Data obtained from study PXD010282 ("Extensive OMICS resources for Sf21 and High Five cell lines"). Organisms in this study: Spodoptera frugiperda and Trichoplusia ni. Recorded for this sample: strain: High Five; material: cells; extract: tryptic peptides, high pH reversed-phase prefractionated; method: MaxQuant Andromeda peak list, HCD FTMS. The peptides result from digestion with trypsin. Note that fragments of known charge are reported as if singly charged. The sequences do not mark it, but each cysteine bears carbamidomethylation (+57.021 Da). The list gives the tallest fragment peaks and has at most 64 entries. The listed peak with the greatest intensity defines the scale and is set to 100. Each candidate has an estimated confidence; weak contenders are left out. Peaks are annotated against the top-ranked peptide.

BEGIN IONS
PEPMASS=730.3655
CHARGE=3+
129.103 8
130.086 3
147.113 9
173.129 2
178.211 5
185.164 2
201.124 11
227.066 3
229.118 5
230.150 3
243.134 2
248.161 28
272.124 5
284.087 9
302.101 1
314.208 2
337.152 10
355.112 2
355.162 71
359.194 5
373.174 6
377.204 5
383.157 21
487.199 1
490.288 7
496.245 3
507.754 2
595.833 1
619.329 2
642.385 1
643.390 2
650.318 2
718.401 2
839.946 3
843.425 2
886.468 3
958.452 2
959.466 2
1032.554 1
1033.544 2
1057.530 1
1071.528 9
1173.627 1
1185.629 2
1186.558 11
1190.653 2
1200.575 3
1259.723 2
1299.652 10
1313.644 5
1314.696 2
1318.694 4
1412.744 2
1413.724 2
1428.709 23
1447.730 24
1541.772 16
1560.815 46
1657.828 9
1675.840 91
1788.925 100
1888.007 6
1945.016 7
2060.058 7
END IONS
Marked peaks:
mz,ion
147.113,y1 +K
248.161,y2 +T
377.204,y3 +E
490.288,y4 +L
619.329,y5 +E
718.401,y6 +V
1318.694,y11
1447.730,y12 +E
1560.815,y13 +I
1675.840,y14 +D
1788.925,y15 +L
1888.007,y16 +V
1945.016,y17 +G
2060.058,y18 +N(deam)
302.101,b3 +EN(deam)G
1200.575,b11
129.103,y1-H2O
130.086,y1-NH3
230.150,y2-H2O
359.194,y3-H2O
1657.828,y14-H2O
227.066,b2-H2O
284.087,b3-H2O
383.157,b4-H2O
496.245,b5-H2O
173.129,int. TV-CO
201.124,int. TV
229.118,int. LD
243.134,int. IE
272.124,int. N(deam)GV
Top candidate: EN(deam)GVLDIEETVRDVELETK
Chance of being right: 95%
Also possible: n/a
Mods: deamidation on N2
Elemental formula: C92H153N23O38
Intensity explained: 67%